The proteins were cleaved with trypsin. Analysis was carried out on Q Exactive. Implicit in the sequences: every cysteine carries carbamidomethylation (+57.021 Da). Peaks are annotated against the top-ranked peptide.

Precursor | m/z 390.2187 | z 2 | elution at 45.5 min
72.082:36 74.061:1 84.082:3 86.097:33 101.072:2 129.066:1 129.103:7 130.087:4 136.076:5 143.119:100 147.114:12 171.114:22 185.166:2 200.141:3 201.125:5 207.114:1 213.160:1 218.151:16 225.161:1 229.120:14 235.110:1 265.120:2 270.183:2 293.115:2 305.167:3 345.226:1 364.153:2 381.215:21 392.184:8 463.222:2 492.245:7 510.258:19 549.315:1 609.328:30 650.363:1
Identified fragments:
147.114 → y1 +K
218.151 → y2 +A
381.215 → y3 +Y
510.258 → y4 +E
609.328 → y5 +V
305.167 → y5(2+)
171.114 → b2 +GL
270.183 → b3 +V
129.103 → y1-H2O
130.087 → y1-NH3
200.141 → y2-H2O
201.125 → y2-NH3
492.245 → y4-H2O
143.119 → a2
185.166 → int LV-CO
207.114 → int YA-CO
213.160 → int LV
229.120 → int VE
235.110 → int YA
265.120 → int EY-CO
293.115 → int EY
364.153 → int EYA
392.184 → int VEY
463.222 → int VEYA
72.082 → V immonium
84.082 → K-NH3 immonium
86.097 → L/I immonium
136.076 → Y immonium
Assignment: GLVEYAK [firm, 99%]
Modified residues: none | Elemental formula: C36H58N8O11 | Measured neutral mass: 778.423 Da | Residues the ladder does not order: G1-L2